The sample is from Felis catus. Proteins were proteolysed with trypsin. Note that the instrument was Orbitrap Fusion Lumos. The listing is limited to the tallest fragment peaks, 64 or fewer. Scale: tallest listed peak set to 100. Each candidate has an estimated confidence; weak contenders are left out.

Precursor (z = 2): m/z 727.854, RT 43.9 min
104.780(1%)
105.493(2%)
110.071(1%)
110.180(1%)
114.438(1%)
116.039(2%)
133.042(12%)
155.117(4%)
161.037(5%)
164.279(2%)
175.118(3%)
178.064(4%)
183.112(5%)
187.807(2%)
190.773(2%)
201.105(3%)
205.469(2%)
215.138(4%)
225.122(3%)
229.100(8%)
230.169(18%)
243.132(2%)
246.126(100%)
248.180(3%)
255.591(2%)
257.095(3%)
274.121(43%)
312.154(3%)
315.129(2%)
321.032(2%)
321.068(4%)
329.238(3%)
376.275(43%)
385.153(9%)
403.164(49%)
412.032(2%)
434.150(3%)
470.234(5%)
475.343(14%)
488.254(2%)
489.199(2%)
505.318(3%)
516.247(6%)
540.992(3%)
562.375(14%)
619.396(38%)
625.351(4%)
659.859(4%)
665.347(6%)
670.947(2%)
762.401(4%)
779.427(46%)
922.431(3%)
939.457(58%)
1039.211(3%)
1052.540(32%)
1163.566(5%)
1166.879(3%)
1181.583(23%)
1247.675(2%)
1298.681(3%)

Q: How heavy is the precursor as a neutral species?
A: 1453.693 Da, i.e. (m/z − 1.00728) × 2.

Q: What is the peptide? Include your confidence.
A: C[+57.0215]IELC[+57.0215]C[+57.0215]GSVK[+229.1629] - very high

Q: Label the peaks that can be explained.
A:
376.275  y1
475.343  y2
562.375  y3
619.396  y4
779.427  y5
939.457  y6
470.234  y6(2+)
1052.540  y7
1181.583  y8
274.121  b2
403.164  b3
516.247  b4
762.401  y5-17
922.431  y6-17
1163.566  y8-18
385.153  b3-18
133.042  a1
246.126  a2
488.254  a4
215.138  internal IE-28
225.122  internal IE-18
243.132  internal IE
321.068  internal C[+57.0215]C[+57.0215]
434.150  internal LC[+57.0215]C[+57.0215]
230.169  intact tag

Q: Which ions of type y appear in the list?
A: y1, y2, y3, y4, y5, y6, y7 and y8.